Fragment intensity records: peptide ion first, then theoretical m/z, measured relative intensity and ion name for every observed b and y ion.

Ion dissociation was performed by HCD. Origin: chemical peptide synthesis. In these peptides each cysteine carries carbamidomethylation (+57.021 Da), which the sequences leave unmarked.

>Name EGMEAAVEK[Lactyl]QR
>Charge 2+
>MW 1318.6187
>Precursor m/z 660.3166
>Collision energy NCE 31
m/z	Relative intensity	assignment
175.119	489	y1
187.071	367	b2
303.178	147	y2
318.112	159	b3
366.206	53	y5²⁺
401.725	6	y6²⁺
437.243	5	y7²⁺
447.154	59	b4
503.294	359	y3
509.232	3	b9²⁺
518.192	73	b5
567.285	26	y9²⁺
589.229	58	b6
632.336	643	y4
731.405	740	y5
802.442	999	y6
873.479	684	y7
1002.521	391	y8
1133.562	67	y9
$$$$

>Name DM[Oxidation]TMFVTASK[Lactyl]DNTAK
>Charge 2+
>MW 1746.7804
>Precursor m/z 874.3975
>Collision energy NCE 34
m/z	Relative intensity	assignment
147.113	191	y1
218.150	91	y2
263.070	690	b2
319.198	69	y3
364.117	855	b3
433.241	263	y4
495.158	160	b4
548.267	238	y5
748.384	134	y6
835.416	396	y7
906.453	429	y8
1007.500	999	y9
1106.569	656	y10
1253.637	606	y11
1384.678	141	y12
1485.725	96	y13
$$$$

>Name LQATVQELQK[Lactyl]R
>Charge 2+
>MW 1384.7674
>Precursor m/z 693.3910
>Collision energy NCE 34
m/z	Relative intensity	assignment
175.119	178	y1
242.150	611	b2
313.187	161	b3
375.235	99	y2
414.235	41	b4
437.243	6	y6²⁺
486.777	8	y7²⁺
503.294	157	y3
513.303	12	b5
616.378	218	y4
745.420	305	y5
770.404	14	b7
873.479	674	y6
972.547	405	y7
1073.595	474	y8
1144.632	999	y9
1272.691	22	y10
$$$$

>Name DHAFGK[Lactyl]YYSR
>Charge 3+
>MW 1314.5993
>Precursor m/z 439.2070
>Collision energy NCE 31
m/z	Relative intensity	assignment
175.119	645	y1
213.111	62	y3²⁺
236.103	2	b4²⁺
253.093	554	b2
262.151	446	y2
294.642	59	y4²⁺
324.130	562	b3
364.672	32	b6²⁺
394.701	21	y5²⁺
425.214	999	y3
446.203	23	b7²⁺
471.199	241	b4
496.745	8	y7²⁺
528.220	192	b5
532.264	3	y8²⁺
571.251	27	b9²⁺
588.278	984	y4
728.336	267	b6
788.394	20	y5
845.415	26	y6
891.400	31	b7
$$$$

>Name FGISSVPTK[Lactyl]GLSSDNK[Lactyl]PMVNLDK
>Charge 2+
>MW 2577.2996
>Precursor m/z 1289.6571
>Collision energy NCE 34
m/z	Relative intensity	assignment
147.113	106	y1
205.097	149	b2
262.140	177	y2
318.181	107	b3
375.224	124	y3
405.213	142	b4
489.267	549	y4
588.335	201	y5
591.314	47	b6
719.376	39	y6
816.428	999	y7
994.504	41	y17²⁺
1016.544	150	y8
1130.587	179	y9
1332.646	104	y11
1419.678	148	y12
1532.762	41	y13
1589.784	113	y14
1988.000	94	y17
1990.979	71	b18
$$$$

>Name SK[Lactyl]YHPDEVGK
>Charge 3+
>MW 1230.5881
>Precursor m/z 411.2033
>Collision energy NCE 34
m/z	Relative intensity	assignment
147.113	500	y1
204.134	444	y2
274.140	44	y5²⁺
288.155	264	b2
303.203	287	y3
322.666	192	y6²⁺
391.196	120	y7²⁺
432.245	146	y4
451.219	110	b3
472.727	39	y8²⁺
547.272	288	y5
588.278	127	b4
644.325	999	y6
929.400	131	b7
$$$$

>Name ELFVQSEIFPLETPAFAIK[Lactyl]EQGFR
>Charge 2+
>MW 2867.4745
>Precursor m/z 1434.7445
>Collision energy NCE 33
m/z	Relative intensity	assignment
175.119	174	y1
243.134	574	b2
322.187	35	y2
379.209	116	y3
390.202	674	b3
489.271	190	b4
507.267	235	y4
617.329	139	b5
636.310	106	y5
704.361	129	b6
833.404	189	b7
836.426	281	y6
946.488	114	b8
949.510	127	y7
1020.547	174	y8
1167.616	123	y9
1335.706	690	y11
1436.753	394	y12
1565.796	150	y13
1678.880	70	y14
1775.933	999	y15
1923.001	285	y16
$$$$